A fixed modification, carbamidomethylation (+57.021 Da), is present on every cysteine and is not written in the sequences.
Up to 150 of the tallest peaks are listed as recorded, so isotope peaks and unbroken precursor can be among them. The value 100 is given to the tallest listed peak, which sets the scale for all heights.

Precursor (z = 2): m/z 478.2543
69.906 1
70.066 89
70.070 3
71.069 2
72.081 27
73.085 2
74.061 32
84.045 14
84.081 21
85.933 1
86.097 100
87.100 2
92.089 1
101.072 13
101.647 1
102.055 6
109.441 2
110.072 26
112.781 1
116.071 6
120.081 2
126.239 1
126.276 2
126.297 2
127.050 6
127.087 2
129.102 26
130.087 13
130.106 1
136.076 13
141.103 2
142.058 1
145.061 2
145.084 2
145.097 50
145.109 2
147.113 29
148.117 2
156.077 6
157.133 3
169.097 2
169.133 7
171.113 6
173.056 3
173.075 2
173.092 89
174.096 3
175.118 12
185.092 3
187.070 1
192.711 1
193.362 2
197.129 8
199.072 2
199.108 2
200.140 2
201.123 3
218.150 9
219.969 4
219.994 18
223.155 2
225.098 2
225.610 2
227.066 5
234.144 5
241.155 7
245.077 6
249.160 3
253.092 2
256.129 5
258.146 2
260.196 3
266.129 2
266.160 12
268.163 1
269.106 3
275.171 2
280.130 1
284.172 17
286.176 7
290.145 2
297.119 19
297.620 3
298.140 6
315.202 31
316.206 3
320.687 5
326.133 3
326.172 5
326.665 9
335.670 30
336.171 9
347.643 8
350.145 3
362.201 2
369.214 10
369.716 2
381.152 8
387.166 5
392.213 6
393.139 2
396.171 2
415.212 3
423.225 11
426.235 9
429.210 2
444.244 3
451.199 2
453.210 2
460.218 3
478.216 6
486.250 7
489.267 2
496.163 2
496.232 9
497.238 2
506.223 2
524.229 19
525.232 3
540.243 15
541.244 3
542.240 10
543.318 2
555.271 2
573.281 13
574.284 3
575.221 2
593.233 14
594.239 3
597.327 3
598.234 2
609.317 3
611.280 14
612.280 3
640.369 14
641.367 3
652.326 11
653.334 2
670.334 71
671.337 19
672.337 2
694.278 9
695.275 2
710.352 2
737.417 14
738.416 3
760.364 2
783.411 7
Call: TALPSAMHK [99%]
Mods: none; Mass error: -1.7 ppm; Intensity explained: 58%; Bond coverage: 7 of 8; Source protein: Transmembrane 4 superfamily, isoform C (TM4SF, A0A0B4KFZ4); Species: Drosophila melanogaster; Observed mass: 954.494 Da; Residues the ladder does not order: T1-A2
Explained peaks: 70.066 -> imm(P), 71.069 -> imm(P) iso1, 74.061 -> a1, 84.081 -> imm(K-NH3), 86.097 -> imm(L/I), 87.100 -> imm(L/I) iso1, 110.072 -> imm(H), 129.102 -> y1-H2O, 130.087 -> y1-NH3, 130.106 -> y1-H2O iso1, 145.097 -> a2, 147.113 -> y1, 148.117 -> y1 iso1, 173.092 -> b2, 174.096 -> b2 iso1, 185.092 -> internal-PS, 256.129 -> internal-PSA, 266.160 -> y2-H2O, 268.163 -> b3-H2O, 269.106 -> internal-MH, 284.172 -> y2, 286.176 -> b3, 326.665 -> y6-H2O(2+), 335.670 -> y6(2+), 336.171 -> y6(2+) iso1, 369.214 -> internal-ALPS, 392.213 -> y7(2+), 415.212 -> y3, 486.250 -> y4, 524.229 -> internal-PSAMH, 525.232 -> internal-PSAMH iso1, 555.271 -> y5-H2O, 573.281 -> y5, 574.284 -> y5 iso1, 652.326 -> y6-H2O, 653.334 -> y6-H2O iso1, 670.334 -> y6, 671.337 -> y6 iso1, 672.337 -> y6 iso2, 783.411 -> y7
Looks chimeric with: TPDHQDPPVEPAK/3 at m/z 477.57, with 199.108 -> b2, 218.150 -> y2, 315.202 -> y3, 444.244 -> y4, 543.318 -> y5, 640.369 -> y6, 694.278 -> b6, 737.417 -> y7

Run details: Derived from Drosophila melanogaster. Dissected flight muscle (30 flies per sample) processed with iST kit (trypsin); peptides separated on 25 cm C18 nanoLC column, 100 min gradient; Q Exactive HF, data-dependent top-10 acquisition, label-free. Experimental condition: material: flight muscle. Peptides were produced with trypsin as the protease. The mass spectrometer used was Q Exactive HF, with HCD as the fragmentation method.